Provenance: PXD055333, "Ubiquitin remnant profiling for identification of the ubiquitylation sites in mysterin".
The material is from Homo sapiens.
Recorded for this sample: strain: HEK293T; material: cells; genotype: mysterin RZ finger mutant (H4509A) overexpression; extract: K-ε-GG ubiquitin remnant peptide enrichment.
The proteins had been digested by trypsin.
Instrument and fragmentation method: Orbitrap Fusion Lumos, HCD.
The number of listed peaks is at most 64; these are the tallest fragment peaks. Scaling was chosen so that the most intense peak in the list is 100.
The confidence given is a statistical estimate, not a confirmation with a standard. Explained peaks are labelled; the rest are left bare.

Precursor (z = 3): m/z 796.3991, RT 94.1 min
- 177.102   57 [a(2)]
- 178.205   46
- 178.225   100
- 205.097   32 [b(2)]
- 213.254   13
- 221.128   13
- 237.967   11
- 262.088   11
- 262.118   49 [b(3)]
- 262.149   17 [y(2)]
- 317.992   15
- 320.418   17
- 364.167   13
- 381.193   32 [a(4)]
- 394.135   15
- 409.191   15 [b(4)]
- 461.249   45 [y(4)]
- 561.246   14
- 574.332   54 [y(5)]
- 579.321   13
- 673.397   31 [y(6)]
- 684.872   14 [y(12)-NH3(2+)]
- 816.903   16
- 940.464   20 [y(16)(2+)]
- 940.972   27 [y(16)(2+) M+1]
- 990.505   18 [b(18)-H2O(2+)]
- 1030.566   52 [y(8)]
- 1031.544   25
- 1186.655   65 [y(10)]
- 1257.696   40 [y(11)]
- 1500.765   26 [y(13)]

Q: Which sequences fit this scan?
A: GFGFVTFMDQAGVDK(+114.04)VLAQSR (confidence 99%)

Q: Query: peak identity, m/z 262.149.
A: The peak at m/z 262.149 comes from y(2), that is, the last 2 residues (SR), charge 1+.

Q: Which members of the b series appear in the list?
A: b2, b3 and b4.

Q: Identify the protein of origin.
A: RNA-binding protein Musashi homolog 1 (MSI1, O43347), residues 62 to 82.